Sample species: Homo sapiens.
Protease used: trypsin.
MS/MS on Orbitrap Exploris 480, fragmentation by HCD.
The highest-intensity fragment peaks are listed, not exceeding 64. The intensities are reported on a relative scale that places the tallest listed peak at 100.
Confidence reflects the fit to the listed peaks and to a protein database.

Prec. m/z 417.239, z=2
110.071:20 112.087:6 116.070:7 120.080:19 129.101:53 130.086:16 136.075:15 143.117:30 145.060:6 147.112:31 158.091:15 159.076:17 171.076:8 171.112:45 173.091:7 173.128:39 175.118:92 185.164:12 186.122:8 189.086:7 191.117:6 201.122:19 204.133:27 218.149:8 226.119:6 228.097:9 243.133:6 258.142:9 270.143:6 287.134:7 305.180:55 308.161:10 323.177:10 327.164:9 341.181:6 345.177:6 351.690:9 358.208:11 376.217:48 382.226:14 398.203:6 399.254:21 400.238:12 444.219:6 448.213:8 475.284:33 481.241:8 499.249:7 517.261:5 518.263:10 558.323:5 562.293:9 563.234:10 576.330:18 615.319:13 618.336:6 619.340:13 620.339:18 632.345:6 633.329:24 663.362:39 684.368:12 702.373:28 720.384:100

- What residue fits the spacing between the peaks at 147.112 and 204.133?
  The match is glycine (G): gap 57.021, residue mass 57.021.

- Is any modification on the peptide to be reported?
  Nope.

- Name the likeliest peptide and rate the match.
  LGSTVATGK (confidence 0.99)

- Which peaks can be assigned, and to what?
  m/z 147.112: y1
m/z 204.133: y2
m/z 305.180: y3
m/z 376.217: y4
m/z 475.284: y5
m/z 576.330: y6
m/z 663.362: y7
m/z 720.384: y8
m/z 171.112: b2
m/z 258.142: b3
m/z 129.101: y1-H2O
m/z 130.086: y1-NH3
m/z 186.122: y2-H2O
m/z 358.208: y4-H2O
m/z 558.323: y6-H2O
m/z 323.177: y7-H2O++
m/z 702.373: y8-H2O
m/z 351.690: y8-H2O++
m/z 341.181: b4-H2O
m/z 143.117: a2
m/z 145.060: internal GS
m/z 159.076: internal TG
m/z 171.076: internal ST-H2O
m/z 173.091: internal AT
m/z 173.128: internal TV-CO
m/z 189.086: internal ST
m/z 201.122: internal TV
m/z 345.177: internal GSTV

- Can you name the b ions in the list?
  b2 and b3.

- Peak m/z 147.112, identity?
  m/z 147.112, ion y1, the last residue (K), charge 1+.